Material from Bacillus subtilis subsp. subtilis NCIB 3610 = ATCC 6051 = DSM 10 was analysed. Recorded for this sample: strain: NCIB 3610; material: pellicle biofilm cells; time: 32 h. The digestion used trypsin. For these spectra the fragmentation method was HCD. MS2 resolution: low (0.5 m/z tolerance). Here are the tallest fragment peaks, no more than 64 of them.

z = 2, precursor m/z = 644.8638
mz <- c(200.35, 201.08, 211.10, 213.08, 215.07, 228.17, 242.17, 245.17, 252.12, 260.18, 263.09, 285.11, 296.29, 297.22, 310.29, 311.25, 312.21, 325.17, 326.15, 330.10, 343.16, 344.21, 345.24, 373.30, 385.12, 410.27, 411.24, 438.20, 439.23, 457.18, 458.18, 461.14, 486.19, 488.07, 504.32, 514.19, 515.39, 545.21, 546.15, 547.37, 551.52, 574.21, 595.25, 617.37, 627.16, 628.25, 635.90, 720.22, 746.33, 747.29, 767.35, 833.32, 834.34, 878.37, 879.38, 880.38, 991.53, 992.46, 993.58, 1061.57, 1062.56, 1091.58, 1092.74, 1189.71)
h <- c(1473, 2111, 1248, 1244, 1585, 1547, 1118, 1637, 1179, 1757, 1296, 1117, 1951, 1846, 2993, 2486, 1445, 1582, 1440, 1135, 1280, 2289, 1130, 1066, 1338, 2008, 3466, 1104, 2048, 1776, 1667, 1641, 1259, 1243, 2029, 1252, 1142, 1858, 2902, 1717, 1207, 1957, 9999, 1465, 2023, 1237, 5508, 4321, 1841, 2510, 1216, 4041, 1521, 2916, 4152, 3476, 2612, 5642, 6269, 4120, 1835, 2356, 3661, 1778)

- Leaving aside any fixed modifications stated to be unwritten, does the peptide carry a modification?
  Modifications to report: none.

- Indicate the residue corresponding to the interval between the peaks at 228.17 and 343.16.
  The gap is 114.99, which matches aspartate (D), residue mass 115.03.

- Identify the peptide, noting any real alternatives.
  QVDIITDMLIK - 0.99

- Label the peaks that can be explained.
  [(635.90, "precursor-H2O²⁺"), (720.22, "y6"), (1061.57, "y9"), (833.32, "y7"), (310.29, "y5²⁺"), (439.23, "b4-NH3"), (504.32, "y4"), (1062.56, "y9 isotope"), (260.18, "y2"), (325.17, "b3-H2O"), (228.17, "b2"), (834.34, "y7 isotope"), (343.16, "b3"), (486.19, "y4-H2O"), (211.10, "b2-NH3"), (767.35, "b7-H2O"), (242.17, "y2-H2O"), (438.20, "b4-H2O"), (373.30, "y3")]

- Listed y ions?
  y2, y3, y4, y5, y6, y7 and y9.

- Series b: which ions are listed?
  b2 and b3.

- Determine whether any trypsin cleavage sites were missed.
  The peptide contains none.

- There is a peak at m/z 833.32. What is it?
  The ion at m/z 833.32 is y7, corresponding to the last 7 residues (ITDMLIK), charge 1+.